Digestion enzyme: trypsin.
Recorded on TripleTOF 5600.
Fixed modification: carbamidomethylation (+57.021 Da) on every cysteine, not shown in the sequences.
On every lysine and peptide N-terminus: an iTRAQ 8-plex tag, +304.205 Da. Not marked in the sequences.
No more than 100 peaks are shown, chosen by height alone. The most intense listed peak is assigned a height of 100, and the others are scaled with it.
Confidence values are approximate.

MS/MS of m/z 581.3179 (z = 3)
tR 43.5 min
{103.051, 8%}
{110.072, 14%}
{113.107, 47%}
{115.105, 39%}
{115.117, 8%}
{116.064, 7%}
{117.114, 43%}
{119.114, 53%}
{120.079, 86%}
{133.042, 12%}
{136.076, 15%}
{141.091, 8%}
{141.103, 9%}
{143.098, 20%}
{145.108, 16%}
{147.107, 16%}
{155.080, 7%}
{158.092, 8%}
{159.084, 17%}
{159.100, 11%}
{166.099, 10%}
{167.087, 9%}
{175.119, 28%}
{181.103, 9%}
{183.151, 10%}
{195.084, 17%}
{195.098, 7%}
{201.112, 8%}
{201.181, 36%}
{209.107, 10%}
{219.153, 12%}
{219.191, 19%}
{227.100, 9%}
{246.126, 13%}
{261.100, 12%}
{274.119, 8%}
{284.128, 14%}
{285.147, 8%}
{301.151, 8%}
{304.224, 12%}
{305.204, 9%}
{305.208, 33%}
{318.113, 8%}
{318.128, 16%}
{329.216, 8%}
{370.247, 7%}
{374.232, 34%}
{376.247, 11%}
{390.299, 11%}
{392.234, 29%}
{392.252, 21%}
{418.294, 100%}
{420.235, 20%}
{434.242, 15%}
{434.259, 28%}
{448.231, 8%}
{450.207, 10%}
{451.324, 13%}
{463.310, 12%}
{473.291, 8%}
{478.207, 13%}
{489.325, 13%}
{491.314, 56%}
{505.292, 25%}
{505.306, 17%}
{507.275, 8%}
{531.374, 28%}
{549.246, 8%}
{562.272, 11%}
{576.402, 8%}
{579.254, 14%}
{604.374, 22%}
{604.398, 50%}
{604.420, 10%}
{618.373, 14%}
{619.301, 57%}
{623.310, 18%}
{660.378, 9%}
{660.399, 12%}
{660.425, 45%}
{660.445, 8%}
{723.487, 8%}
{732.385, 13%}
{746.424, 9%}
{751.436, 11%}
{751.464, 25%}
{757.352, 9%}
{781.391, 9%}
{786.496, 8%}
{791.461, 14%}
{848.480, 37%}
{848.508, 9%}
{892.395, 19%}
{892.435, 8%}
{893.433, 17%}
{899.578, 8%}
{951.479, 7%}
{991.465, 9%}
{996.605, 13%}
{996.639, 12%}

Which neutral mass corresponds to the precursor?
Using (m/z − 1.00728) × 3, the mass is 1740.932 Da.

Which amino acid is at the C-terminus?
Residue: arginine (R).

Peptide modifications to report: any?
No, none.

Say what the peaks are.
175.119 y1 +R, 448.231 y3 +IC, 562.272 y4 +N, 619.301 y5 +G, 732.385 y6 +L, 892.395 y7 +C, 991.465 y8 +V, 392.252 b1 +S, 491.314 b2 +V, 604.398 b3 +L, 751.464 b4 +F, 158.092 y1-NH3, 318.128 y2-NH3, 463.310 a2, 576.402 a3, 133.042 imm. C(cam), 113.107 tag reporter, 115.105 tag reporter, 115.117 tag reporter, 117.114 tag reporter, 119.114 tag reporter

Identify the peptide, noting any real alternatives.
SVLFVCLGNICR, confident

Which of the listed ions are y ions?
y1, y3, y4, y5, y6, y7 and y8.